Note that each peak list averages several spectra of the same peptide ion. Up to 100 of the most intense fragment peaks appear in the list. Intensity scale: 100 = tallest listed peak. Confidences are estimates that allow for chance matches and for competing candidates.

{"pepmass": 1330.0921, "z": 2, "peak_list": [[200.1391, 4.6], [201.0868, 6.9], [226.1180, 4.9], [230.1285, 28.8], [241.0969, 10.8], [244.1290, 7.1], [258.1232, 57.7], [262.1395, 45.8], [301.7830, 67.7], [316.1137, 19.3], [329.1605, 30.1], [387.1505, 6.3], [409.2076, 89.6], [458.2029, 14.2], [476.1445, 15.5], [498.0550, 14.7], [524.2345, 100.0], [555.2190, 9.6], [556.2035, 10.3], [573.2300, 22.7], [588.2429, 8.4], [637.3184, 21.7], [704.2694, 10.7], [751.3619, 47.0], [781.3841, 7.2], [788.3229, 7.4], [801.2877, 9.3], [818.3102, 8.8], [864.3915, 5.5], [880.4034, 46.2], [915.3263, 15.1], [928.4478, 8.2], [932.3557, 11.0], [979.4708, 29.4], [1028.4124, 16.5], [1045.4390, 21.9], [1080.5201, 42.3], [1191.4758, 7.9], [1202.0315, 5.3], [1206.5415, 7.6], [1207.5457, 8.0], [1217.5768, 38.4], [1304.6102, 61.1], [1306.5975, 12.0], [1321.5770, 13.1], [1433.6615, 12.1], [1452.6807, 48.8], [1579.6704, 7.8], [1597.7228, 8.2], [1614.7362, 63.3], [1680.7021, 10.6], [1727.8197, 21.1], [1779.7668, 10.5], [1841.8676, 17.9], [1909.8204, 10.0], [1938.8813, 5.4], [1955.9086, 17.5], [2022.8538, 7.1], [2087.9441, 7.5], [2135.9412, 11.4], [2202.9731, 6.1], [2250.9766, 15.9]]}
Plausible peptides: {"WAAEDMNNLYFSHTVENIDFDK": "near certain"}
Modifications: none; Molecular formula: C119H167N29O39S; Calculated monoisotopic mass: 2658.1697 Da; Intensity explained: 79%; Order not shown by the fragments: W1-A2, Y10-F11, D21-K22
Peak identities: 201.0868 -> internal AE, 230.1285 -> a2, 244.1290 -> y2-H2O, 258.1232 -> b2, 262.1395 -> y2, 316.1137 -> internal AED, 329.1605 -> b3, 387.1505 -> internal AAED, 409.2076 -> y3, 458.2029 -> b4, 524.2345 -> y4, 555.2190 -> b5-H2O, 573.2300 -> b5, 637.3184 -> y5, 704.2694 -> b6, 751.3619 -> y6, 801.2877 -> b7-NH3, 818.3102 -> b7, 880.4034 -> y7, 915.3263 -> b8-NH3, 932.3557 -> b8, 979.4708 -> y8, 1028.4124 -> b9-NH3, 1045.4390 -> b9, 1080.5201 -> y9, 1191.4758 -> b10-NH3, 1217.5768 -> y10, 1304.6102 -> y11, 1321.5770 -> precursor-NH3(2+), 1433.6615 -> y12-H2O, 1579.6704 -> b13, 1597.7228 -> y13-NH3, 1614.7362 -> y13, 1680.7021 -> b14, 1727.8197 -> y14, 1779.7668 -> b15, 1841.8676 -> y15, 1938.8813 -> y16-NH3, 1955.9086 -> y16, 2022.8538 -> b17, 2135.9412 -> b18, 2250.9766 -> b19

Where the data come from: organism=Escherichia coli. The experiment used HCD for fragmentation.